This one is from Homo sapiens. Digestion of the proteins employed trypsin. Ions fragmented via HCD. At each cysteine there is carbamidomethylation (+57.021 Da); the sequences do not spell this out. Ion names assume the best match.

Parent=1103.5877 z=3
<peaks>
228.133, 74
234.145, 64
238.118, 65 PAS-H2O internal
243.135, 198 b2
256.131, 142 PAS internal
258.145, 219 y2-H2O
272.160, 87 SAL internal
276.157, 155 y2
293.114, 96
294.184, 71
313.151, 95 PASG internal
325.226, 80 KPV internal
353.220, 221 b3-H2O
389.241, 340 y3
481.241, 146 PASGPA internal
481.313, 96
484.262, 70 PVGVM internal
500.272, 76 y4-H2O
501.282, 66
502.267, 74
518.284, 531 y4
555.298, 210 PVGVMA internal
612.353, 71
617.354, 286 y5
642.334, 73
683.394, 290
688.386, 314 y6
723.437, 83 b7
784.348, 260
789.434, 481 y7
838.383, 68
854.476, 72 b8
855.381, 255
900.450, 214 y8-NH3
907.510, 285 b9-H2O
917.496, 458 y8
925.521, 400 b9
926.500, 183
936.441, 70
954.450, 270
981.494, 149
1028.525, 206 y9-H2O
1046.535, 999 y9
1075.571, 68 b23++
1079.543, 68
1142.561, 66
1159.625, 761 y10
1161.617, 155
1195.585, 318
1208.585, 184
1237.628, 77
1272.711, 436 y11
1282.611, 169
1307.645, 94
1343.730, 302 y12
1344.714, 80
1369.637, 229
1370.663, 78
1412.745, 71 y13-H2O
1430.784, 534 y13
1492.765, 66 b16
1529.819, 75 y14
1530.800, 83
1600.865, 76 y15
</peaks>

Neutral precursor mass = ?
With 1.00728 as the proton mass, (m/z − 1.00728) × 3 = 3307.741 Da.

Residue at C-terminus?
Lysine (K)

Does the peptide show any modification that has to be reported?
No, none.

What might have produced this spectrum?
ELKPVGVMAPASGPASTDAVSALLEQTAVELEK (0.99)
Probable second peptide in the scan: EPPPVYPDLAEVVGYQWSSPSEATESFLSK, 3+, precursor 1103.87. Ions: y2 234.145, b10 1079.543, y11 1195.585, b11 1208.585, y12 1282.611